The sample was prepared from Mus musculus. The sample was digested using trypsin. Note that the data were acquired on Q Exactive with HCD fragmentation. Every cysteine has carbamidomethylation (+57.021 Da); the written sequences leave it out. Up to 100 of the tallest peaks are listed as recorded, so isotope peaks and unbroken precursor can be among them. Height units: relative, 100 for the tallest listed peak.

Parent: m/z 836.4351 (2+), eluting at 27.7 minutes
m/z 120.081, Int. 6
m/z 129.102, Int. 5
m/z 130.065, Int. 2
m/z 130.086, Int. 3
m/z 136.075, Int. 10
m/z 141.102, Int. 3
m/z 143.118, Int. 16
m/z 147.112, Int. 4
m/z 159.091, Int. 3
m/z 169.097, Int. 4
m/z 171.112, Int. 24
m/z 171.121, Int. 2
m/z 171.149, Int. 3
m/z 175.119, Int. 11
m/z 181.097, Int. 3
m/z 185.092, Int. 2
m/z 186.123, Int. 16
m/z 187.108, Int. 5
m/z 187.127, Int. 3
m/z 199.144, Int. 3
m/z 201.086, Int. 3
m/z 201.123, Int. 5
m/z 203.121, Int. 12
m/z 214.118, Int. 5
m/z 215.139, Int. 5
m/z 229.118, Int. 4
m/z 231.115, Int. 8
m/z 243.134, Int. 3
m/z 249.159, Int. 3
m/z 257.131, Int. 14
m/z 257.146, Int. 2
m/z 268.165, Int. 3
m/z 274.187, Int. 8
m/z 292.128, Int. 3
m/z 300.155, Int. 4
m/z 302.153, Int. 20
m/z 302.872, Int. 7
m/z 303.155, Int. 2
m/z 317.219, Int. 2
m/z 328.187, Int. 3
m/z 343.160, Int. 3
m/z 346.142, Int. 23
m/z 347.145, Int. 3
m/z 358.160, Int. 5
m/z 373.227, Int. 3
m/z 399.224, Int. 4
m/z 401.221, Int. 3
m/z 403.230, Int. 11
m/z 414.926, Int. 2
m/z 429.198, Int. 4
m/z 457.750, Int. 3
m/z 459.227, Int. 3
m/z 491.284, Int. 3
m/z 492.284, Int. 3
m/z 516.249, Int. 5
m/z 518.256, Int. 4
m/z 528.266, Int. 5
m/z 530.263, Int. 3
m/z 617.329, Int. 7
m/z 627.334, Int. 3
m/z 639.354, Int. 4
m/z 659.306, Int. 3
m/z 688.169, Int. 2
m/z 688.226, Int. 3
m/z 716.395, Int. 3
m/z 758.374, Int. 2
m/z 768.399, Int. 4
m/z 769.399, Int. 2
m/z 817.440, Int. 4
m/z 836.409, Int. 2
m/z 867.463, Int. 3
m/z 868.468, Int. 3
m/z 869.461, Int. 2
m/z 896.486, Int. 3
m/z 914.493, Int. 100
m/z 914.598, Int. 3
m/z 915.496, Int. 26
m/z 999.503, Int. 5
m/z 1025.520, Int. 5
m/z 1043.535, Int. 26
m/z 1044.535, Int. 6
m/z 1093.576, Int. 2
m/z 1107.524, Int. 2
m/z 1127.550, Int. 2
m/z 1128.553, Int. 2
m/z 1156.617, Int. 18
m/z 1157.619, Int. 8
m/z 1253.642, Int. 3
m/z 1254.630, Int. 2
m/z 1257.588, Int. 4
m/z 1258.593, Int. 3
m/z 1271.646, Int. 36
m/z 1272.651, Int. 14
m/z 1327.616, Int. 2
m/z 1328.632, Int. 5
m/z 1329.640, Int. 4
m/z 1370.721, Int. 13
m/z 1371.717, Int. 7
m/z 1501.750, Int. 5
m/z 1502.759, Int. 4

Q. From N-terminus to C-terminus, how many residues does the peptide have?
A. 15 residues in total.

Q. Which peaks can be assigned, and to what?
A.
175.119 y1 +R
274.187 y2 +V
403.230 y3 +E
518.256 y4 +D
617.329 y5 +V
716.395 y6 +V
817.440 y7 +T
914.493 y8 +P
457.750 y8(2+)
1043.535 y9 +E
1156.617 y10 +L
1271.646 y11 +D
1370.721 y12 +V
1501.750 y13 +M
171.112 b2 +AV
302.153 b3 +M
401.221 b4 +V
516.249 b5 +D
758.374 b7 +LE
896.486 y8-H2O
1025.520 y9-H2O
1253.642 y11-H2O
1254.630 y11-NH3
143.118 a2
373.227 a4
171.149 internal VV-CO
199.144 internal VV
201.123 internal TV
203.121 internal VM-CO
215.139 internal LE-CO
229.118 internal DL
231.115 internal VM
243.134 internal LE
328.187 internal VDL
346.142 internal MVD
358.160 internal DLE
459.227 internal MVDL
303.155 b3 iso1
347.145 internal MVD iso1
915.496 y8 iso1
1044.535 y9 iso1
1157.619 y10 iso1
1272.651 y11 iso1
1371.717 y12 iso1
1502.759 y13 iso1

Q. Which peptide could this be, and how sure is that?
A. AVMVDLEPTVVDEVR (99%)